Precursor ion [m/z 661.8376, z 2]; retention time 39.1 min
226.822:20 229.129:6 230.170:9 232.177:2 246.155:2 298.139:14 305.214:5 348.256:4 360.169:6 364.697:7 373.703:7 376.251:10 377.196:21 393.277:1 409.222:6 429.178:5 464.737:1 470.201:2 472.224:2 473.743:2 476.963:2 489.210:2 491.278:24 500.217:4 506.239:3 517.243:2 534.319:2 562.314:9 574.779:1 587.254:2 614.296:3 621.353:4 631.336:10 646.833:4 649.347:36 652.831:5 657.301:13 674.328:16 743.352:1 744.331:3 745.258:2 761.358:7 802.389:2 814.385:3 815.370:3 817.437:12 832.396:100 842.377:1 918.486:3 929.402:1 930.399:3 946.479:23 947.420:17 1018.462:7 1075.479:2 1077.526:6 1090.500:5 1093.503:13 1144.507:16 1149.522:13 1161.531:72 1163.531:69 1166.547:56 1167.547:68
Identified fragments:
y2 246.155
y3 377.196
y4 506.239
y6 674.328
y7 761.358
y8 832.396
y9 947.420
b1 376.251
b2 491.278
b3 562.314
b4 649.347
b6 817.437
b7 946.479
b8 1077.526
y2-NH3 229.129
y3-NH3 360.169
y4-NH3 489.210
y6-NH3 657.301
y7-H2O 743.352
y7-NH3 744.331
y8-H2O 814.385
y8-NH3 815.370
y9-NH3 930.399
b4-H2O 631.336
a1 348.256
a3 534.319
a4 621.353
a7 918.486
precursor-H2O++ 652.831
internal PAE 298.139
internal PAEM 429.178
internal PAEMA 500.217
tag ion 305.214
ID: (tmtpro)-ADASPAEMAR (confidence 99%)
PTMs: a TMTpro tag on the N-terminus | Chemical formula: C48[13C]7H92N14[15N]2O19S | Calculated monoisotopic mass: 1321.6621 Da | Explained intensity: 49% | Bond coverage: 7 of 9 | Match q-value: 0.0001 | From protein: Lipoprotein (Bd1205, Q6MNN9) | Organism: Bdellovibrio bacteriovorus | Observed mass: 1321.661 Da | Order not shown by the fragments: P5-A6, A9-R10

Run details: The material is from Bdellovibrio bacteriovorus HD100. Conditions of this sample: strain: HD100 and K-12 MG1655; material: cell pellet; genotype: wild type; medium: Ca/HEPES buffer. The protease here was trypsin. The instrument used was Orbitrap Fusion Lumos.